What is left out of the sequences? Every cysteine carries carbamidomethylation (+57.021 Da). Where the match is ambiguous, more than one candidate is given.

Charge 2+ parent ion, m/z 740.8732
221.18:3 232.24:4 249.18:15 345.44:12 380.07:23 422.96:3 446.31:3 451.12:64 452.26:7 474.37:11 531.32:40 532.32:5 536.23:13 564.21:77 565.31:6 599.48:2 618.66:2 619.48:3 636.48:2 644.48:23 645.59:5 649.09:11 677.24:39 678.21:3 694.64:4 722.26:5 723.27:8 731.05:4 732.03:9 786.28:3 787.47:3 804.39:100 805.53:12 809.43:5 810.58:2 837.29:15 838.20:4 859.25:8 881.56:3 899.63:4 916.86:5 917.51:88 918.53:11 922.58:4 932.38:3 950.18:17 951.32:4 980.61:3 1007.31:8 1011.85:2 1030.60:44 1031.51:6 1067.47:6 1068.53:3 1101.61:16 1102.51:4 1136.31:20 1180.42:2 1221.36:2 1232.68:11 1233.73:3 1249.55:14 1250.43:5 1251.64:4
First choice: [Gln->pyro-Glu]-QHMALLCLGEIGR
P(correct): 0.99
Other possibilities: n/a
Precursor mass error: -0.5 ppm; Intensity explained: 85%; Bonds covered: 10 of 12; Species: Oryza sativa; Order not shown by the fragments: Q1-H2, G12-R13
Marked peaks:
221.18 3 a_2
232.24 4 ?
249.18 15 b_2
345.44 12 y_3
380.07 23 b_3
422.96 3 ?
446.31 3 ?
451.12 64 b_4
452.26 7 b_4 iso1
474.37 11 y_4
531.32 40 y_5
532.32 5 y_5 iso1
536.23 13 a_5
564.21 77 b_5
565.31 6 b_5 iso1
599.48 2 ?
618.66 2 ?
619.48 3 ?
636.48 2 ?
644.48 23 y_6
645.59 5 y_6 iso1
649.09 11 ?
677.24 39 b_6
678.21 3 b_6 iso1
694.64 4 ?
722.26 5 ?
723.27 8 ?
731.05 4 ?
732.03 9 precursor-18^2
786.28 3 y_7-18
787.47 3 ?
804.39 100 y_7
805.53 12 y_7 iso1
809.43 5 a_7
810.58 2 ?
837.29 15 b_7
838.20 4 b_7 iso1
859.25 8 ?
881.56 3 ?
899.63 4 ?
916.86 5 ?
917.51 88 y_8
918.53 11 y_8 iso1
922.58 4 ?
932.38 3 b_8-18
950.18 17 ?
951.32 4 ?
980.61 3 ?
1007.31 8 b_9
1011.85 2 ?
1030.60 44 y_9
1031.51 6 y_9 iso1
1067.47 6 ?
1068.53 3 ?
1101.61 16 y_10
1102.51 4 y_10 iso1
1136.31 20 b_10
1180.42 2 ?
1221.36 2 ?
1232.68 11 y_11
1233.73 3 y_11 iso1
1249.55 14 b_11
1250.43 5 b_11 iso1
1251.64 4 ?

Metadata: Derived from Oryza sativa. Experimental condition: material: undifferentiated cultured cells; extract: tryptic digest. Protease: trypsin. MS used: LTQ Orbitrap. Fragment masses are of low resolution, good to about 0.5 m/z.